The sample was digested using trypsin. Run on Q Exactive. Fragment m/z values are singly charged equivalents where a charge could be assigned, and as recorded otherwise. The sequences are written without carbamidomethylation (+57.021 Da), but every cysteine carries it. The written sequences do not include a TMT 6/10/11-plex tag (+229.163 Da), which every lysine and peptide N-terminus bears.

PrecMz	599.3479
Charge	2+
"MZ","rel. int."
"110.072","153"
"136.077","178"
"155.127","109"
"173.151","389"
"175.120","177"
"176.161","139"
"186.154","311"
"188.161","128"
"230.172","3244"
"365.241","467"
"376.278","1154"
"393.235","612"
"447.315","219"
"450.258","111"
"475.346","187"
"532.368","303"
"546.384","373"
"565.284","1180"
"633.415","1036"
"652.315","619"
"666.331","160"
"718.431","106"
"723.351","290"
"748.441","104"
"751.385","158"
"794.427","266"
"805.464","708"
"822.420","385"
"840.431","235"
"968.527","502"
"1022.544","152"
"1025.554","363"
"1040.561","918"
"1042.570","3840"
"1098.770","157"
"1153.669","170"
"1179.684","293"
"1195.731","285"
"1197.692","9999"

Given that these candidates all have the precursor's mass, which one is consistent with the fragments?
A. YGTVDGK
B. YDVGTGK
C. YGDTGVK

C

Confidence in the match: 0.99
Peak annotations:
376.278 → y1
475.346 → y2
532.368 → y3
633.415 → y4
748.441 → y5
805.464 → y6
393.235 → b1
450.258 → b2
565.284 → b3
666.331 → b4
723.351 → b5
822.420 → b6
365.241 → a1
794.427 → a6
1197.692 → precursor
136.077 → imm. Y
230.172 → intact tag